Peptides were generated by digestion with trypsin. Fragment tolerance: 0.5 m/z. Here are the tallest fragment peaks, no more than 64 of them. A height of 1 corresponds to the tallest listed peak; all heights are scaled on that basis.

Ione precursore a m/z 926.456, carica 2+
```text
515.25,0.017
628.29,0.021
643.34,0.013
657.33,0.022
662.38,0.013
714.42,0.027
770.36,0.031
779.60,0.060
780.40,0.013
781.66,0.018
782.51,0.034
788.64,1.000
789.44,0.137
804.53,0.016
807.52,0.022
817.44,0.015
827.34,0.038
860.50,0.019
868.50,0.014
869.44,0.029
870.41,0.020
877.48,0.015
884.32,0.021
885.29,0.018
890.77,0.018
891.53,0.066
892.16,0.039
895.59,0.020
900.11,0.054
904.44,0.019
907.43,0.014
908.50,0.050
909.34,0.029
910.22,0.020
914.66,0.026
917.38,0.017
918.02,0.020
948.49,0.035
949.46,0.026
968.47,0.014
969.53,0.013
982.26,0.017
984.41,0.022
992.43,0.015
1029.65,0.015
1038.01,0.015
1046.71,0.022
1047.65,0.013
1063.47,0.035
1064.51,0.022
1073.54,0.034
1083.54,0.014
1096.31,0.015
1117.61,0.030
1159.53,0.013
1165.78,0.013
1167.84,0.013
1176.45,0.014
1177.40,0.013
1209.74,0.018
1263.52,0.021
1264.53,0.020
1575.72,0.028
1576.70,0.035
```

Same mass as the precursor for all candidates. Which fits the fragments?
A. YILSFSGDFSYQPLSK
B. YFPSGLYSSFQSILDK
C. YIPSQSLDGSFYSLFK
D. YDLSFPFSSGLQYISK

Which one? C, YIPSQSLDGSFYSLFK.

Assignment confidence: fairly confident
Fragment ions:
657.33,y5
788.64,y14²⁺
789.44,b7
891.53,y7
904.44,b8
948.49,y8
949.46,y8+i
1063.47,y9
1064.51,y9+i
1263.52,y11
1264.53,y11+i
1575.72,y14